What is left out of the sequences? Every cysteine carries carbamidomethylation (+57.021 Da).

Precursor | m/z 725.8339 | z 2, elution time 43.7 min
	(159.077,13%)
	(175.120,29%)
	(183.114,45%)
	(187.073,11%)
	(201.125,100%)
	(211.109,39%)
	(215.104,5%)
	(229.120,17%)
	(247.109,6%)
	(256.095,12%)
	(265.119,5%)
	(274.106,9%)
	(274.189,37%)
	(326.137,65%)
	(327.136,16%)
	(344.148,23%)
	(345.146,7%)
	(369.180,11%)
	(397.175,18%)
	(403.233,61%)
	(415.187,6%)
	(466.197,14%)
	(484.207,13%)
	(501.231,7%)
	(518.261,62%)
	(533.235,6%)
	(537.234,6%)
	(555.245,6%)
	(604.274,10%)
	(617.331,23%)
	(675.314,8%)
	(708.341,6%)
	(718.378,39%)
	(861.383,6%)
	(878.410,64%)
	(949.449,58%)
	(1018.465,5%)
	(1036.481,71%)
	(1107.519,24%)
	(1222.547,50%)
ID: EVDASACTVN[Deamidated]EVR [99%]
Formula: C57H95N17O25S | Explained intensity: 87% | Neutral mass: 1449.653 Da | Residues whose order the peaks leave open: E1-V2
Matched peaks:
a2: 201.125
y9: 1036.481
b3-H2O: 326.137
y7: 878.410
y4: 518.261
y3: 403.233
y8: 949.449
y11: 1222.547
b2-H2O: 211.109
y6: 718.378
y2: 274.189
y1: 175.120
y10: 1107.519
b3: 344.148
y5: 617.331
b4-H2O: 397.175
b2: 229.120
b5-H2O: 484.207
int(AS): 159.077
int(DAS-H2O): 256.095
int(DA): 187.073
int(DAS): 274.106
int(DASA): 345.146
y4-NH3: 501.231
y7-NH3: 861.383
b4: 415.187
b6-H2O: 555.245
int(VD): 215.104
y9-H2O: 1018.465

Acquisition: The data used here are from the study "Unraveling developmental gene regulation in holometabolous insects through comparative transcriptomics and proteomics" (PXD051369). Organism of origin: Bombyx mori. The sample: material: whole animal; time: egg, freshly laid (white); stage: egg. Proteins were cut into peptides with trypsin. Tandem mass spectra were obtained on Orbitrap Exploris 480 by means of HCD fragmentation.